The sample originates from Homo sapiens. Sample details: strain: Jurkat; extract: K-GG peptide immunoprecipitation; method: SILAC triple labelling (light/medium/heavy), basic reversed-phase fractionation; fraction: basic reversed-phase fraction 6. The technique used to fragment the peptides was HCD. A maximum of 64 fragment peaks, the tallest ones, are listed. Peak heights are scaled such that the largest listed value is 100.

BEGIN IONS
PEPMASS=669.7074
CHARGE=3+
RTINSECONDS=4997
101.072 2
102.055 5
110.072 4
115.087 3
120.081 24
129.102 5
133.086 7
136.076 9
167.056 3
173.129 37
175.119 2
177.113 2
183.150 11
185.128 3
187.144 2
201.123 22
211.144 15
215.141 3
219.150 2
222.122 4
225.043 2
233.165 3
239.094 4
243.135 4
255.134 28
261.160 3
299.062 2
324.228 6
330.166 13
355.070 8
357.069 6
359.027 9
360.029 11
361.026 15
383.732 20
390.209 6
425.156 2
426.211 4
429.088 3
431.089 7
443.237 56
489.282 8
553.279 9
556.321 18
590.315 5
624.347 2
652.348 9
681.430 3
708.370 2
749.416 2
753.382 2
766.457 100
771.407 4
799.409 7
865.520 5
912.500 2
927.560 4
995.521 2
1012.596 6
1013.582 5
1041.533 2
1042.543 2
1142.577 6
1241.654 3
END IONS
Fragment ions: 201.123 b2; 330.166 b3; 102.055 y1-H2O; 215.141 y2-H2O; 173.129 a2; 110.072 H immonium
Hits: {"LSENGKHVKKSENLLPIT": "60%", "another sequence or form": "40%"}
Precursor neutral mass: 2006.100 Da